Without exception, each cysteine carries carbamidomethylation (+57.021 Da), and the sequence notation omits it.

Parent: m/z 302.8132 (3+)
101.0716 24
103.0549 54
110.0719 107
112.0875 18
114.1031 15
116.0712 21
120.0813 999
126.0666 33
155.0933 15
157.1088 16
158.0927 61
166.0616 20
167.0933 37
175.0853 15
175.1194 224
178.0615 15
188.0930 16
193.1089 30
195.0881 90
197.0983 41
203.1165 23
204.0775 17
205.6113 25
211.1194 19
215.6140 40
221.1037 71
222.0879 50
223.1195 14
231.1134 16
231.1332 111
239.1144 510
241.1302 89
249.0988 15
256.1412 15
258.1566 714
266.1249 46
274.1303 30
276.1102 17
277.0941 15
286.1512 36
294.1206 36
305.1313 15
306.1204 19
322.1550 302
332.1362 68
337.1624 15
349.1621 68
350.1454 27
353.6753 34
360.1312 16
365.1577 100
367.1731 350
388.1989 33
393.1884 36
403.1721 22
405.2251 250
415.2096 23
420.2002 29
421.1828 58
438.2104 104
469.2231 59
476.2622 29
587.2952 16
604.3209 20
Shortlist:
1) THQAFM[+15.9949]R (99%)
Chemical formula: C38H59N13O11S
Calculated mass: 905.4178 Da
Share of listed intensity explained: 76%
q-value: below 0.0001
Species: Homo sapiens
Observed mass: 905.418 Da
Peak labels: 101.0716 Imm-Q, 110.0719 Imm-H, 112.0875 Imm-R-17, 120.0813 Imm-F, 157.1088 y1-18, 158.0927 y1-17, 175.0853 b3-18^2, 175.1194 y1, 211.1194 a2, 221.1037 b2-18, 239.1144 b2, 258.1566 y2-64, 266.1249 internal-HQ, 305.1313 y2-17, 322.1550 y2, 337.1624 internal-HQA, 349.1621 b3-18, 350.1454 b3-17, 367.1731 b3, 405.2251 y3-64, 420.2002 b4-18, 421.1828 b4-17, 438.2104 b4, 469.2231 y3, 476.2622 y4-64, 604.3209 y5-64

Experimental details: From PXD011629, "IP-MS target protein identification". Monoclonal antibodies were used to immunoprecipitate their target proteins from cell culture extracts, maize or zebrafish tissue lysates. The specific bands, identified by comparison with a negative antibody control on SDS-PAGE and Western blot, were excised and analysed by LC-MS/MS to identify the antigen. Sample details: material: SDS-PAGE gel band of immunoprecipitate; treatment: immunoprecipitation with monoclonal antibody; extract: antibody pull-down, in-gel digest. Proteins were cut into peptides with trypsin. Fragmentation method: HCD.